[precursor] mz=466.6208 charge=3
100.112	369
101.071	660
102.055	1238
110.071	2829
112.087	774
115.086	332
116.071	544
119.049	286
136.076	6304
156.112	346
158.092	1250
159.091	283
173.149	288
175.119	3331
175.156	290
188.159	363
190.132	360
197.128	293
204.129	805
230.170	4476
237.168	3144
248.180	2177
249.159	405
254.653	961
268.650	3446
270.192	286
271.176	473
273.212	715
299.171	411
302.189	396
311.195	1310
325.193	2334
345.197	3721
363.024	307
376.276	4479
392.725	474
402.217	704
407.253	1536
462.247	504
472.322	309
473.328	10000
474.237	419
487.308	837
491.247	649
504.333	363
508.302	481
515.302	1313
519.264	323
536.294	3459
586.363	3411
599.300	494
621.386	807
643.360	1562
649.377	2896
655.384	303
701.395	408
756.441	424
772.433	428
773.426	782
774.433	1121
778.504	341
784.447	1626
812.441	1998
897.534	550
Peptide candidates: {"RIHELYLPK(+229.16)": 0.99}
Modified residues: a TMT 6/10/11-plex tag on K9
Molecular formula: C63[13C]4H109N16[15N]O15
Calculated monoisotopic mass: 1396.8394 Da
Cleavages seen: 7 of 8
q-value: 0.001
Stretches of unproven order: R1-I2
Identified fragments: 102.055 -> imm(E); 110.071 -> imm(H); 112.087 -> imm(R-NH3); 136.076 -> imm(Y); 204.129 -> b3 2+; 230.170 -> cleaved tag; 237.168 -> y2 2+; 268.650 -> b4 2+; 270.192 -> b2; 325.193 -> b5 2+; 376.276 -> y1; 407.253 -> b3; 473.328 -> y2; 508.302 -> a4; 519.264 -> b4-NH3; 536.294 -> b4; 621.386 -> a5; 649.377 -> b5; 784.447 -> a6; 812.441 -> b6

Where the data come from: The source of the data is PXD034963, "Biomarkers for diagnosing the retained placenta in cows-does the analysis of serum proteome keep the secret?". The sample under study is from Bos taurus. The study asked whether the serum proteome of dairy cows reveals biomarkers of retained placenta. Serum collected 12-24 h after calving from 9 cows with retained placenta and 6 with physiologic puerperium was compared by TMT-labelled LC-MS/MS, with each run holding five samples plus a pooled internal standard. Sample details: material: serum; time: 12-24 h after calving; mixed groups: retained placenta and physiologic puerperium samples plus pooled internal standard. Digest: trypsin. The peptides were measured on Q Exactive.